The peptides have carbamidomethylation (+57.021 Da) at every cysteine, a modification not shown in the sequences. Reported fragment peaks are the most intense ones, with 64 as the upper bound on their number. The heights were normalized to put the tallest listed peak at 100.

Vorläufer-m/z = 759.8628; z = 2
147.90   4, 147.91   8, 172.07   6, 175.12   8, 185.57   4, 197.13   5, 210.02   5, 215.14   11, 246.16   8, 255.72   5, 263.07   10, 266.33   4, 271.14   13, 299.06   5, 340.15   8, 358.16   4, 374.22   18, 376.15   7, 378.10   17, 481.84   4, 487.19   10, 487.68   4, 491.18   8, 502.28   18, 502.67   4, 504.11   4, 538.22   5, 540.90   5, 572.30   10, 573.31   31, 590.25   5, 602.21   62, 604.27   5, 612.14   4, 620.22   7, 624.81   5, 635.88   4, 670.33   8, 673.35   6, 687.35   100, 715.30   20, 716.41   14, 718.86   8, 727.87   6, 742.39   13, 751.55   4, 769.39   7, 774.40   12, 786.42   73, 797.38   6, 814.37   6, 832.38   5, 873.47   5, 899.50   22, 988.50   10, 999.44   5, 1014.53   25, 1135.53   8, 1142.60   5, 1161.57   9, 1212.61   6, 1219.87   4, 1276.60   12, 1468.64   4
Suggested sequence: ELDM[Oxidation]DLVNAQQAR
ID confidence: 99%
Molecular formula: C61H103N19O24S
Cleavages seen: 11 of 12
Protein's organism: Dehalococcoides mccartyi
Observed mass: 1517.711 Da
Stretches of unproven order: E1-L2
What each peak is: y1 = 175.12; a2 = 215.14; y2 = 246.16; int. DM[Oxidation] = 263.07; b3-H2O = 340.15; b3 = 358.16; y3 = 374.22; int. LDM[Oxidation] = 376.15; int. DM[Oxidation]D = 378.10; b4-H2O = 487.19; int. LDM[Oxidation]D = 491.18; y4 = 502.28; y5 = 573.31; b5-H2O = 602.21; b5 = 620.22; y6-NH3 = 670.33; y6 = 687.35; b6-H2O = 715.30; parent-CH4SO(2+) = 727.87; y7-NH3 = 769.39; y7 = 786.42; b7-H2O = 814.37; b7 = 832.38; y8 = 899.50; b9-H2O = 999.44; y9 = 1014.53; y10 = 1161.57; y11-CH4SO = 1212.61; y11 = 1276.60

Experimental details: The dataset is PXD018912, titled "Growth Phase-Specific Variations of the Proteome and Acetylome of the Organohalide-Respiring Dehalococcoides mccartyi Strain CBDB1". The biological source of the sample is Dehalococcoides mccartyi CBDB1. Sample conditions: strain: CBDB1; material: cells; medium: carbonate-buffered synthetic medium with acetate, hydrogen and 1,2,3-trichlorobenzene. Protein cleavage by trypsin.